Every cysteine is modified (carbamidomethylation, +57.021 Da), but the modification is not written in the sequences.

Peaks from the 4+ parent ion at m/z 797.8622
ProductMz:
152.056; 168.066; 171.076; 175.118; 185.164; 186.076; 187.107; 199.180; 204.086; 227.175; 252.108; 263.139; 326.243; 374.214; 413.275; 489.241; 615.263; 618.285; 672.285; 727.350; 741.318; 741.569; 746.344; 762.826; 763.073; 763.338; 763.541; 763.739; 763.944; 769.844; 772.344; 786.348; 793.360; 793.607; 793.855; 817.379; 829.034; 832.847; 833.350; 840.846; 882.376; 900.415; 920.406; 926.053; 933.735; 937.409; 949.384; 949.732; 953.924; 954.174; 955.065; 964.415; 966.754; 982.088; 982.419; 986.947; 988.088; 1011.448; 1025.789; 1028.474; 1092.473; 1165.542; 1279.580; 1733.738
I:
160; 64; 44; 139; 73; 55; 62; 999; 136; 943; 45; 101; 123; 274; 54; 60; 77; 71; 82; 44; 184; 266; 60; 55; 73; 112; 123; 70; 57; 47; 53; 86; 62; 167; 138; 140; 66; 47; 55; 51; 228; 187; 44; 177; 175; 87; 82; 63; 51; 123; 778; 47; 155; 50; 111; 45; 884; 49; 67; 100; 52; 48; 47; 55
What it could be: {"LLVSMCQGNRDENQSINHQM(+15.99)AQEDAQR": "confident"}
Molecular formula: C125H206N44O48S3 | Monoisotopic mass: 3187.4193 Da | Cleavages seen: 18 of 26 | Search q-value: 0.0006 | Measured neutral mass: 3187.420 Da | Residues whose order the peaks leave open: G8-Q14, S15-I16, A25-Q26
Peak annotations: [(175.12, "y1+"), (374.21, "y3+"), (489.24, "y4+"), (618.29, "y5+"), (746.34, "y6+"), (817.38, "y7+"), (964.42, "y8+"), (1092.47, "y9+"), (615.26, "y10++"), (672.29, "y11++"), (772.34, "y13++"), (786.35, "y20+++"), (829.03, "y21+++"), (882.38, "y22+++"), (926.05, "y23+++"), (955.07, "y24+++"), (988.09, "y25+++"), (741.32, "y25++++"), (1025.79, "y26+++"), (227.18, "b2+"), (326.24, "b3+"), (413.28, "b4+"), (900.42, "y8-CH4SO+"), (1028.47, "y9-CH4SO+"), (1279.58, "y11-CH4SO+"), (763.34, "y13-H2O++"), (199.18, "a2+"), (793.36, "parent-H2O++++"), (793.61, "parent-NH3++++"), (187.11, "internal VS"), (252.11, "internal NH"), (741.57, "y25++++ 13C"), (793.86, "parent-NH3++++ 13C")]

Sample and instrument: Tissue samples come in paired C and N pieces from nine donors (G2–G10), possibly cancer and adjacent normal tissue. Plasma and RB samples were processed in triplicate with additional pretreatment variants (SMSC, RPR). Cleavage enzyme: trypsin. Fragmentation technique: HCD.